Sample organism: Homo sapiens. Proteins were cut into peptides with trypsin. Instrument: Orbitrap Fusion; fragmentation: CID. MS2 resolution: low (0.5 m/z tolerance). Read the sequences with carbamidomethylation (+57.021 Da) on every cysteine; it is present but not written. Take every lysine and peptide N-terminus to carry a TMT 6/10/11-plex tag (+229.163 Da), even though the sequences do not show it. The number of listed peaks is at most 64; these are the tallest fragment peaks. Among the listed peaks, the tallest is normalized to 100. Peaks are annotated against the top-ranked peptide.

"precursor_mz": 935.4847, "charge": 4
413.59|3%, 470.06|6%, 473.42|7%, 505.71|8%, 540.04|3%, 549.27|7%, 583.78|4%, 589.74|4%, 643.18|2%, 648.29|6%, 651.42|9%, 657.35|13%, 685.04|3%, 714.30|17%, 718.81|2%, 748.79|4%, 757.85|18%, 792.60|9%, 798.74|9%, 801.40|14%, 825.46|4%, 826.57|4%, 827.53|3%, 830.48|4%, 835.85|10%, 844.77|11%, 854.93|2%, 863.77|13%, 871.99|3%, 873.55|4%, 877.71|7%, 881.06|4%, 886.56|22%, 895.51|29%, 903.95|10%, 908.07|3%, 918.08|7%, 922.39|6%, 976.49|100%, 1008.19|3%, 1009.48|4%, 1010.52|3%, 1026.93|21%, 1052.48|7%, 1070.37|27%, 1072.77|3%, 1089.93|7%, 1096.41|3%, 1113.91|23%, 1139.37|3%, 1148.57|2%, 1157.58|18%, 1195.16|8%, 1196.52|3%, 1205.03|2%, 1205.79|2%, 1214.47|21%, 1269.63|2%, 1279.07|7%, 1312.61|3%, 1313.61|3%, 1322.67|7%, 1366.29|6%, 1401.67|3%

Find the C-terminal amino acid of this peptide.
K, lysine.

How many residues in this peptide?
Peptide length = 28 residues.

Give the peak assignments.
y2+ +PK	473.42
y3+ +K	830.48
y9++	798.74
y13++	1026.93
y14++ +S	1070.37
y15++ +S	1113.91
y17++ +NS	1214.47
b6+	825.46
b8++ +LA	505.71
b11++ +SSE	657.35
b13++ +NS	757.85
b14++ +S	801.40
b15++ +S	844.77
b18++ +TPE	1008.19
b19++ +E	1072.77
b15-H2O++ or b15-NH3++	835.85

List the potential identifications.
#1 RLAALALASSENSSSTPEECEEMSEKPK, probability 99%

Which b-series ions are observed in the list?
b6, b8, b11, b13, b14, b15, b18 and b19.